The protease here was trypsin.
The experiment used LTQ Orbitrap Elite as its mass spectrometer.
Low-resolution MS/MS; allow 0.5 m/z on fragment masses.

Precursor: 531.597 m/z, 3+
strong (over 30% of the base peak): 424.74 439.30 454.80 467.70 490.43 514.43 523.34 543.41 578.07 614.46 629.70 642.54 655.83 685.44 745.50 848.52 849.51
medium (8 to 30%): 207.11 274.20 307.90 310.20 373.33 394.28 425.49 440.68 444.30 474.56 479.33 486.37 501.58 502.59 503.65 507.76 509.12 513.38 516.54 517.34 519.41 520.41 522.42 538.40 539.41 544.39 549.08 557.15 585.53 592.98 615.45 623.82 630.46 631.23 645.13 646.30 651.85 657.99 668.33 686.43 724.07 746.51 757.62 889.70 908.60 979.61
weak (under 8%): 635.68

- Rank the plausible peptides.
  RTDAVAMYFVEYK
Certainty: 0.99

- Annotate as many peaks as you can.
  307.90,b6++
310.20,y2
373.33,b3 or b7++
424.74,y6++
439.30,y3
444.30,b4
454.80,b8++
490.43,y7++
519.41,b9-H2O++
520.41,y4-H2O
538.40,y4
539.41,y4 iso1
543.41,b5
544.39,b5 iso1
578.07,b10++
614.46,b6
615.45,b6 iso1
642.54,b11++
668.33,y11++
685.44,y5
686.43,y5 iso1
724.07,b12++
745.50,b7
746.51,b7 iso1
848.52,y6
849.51,y6 iso1
908.60,b8
979.61,y7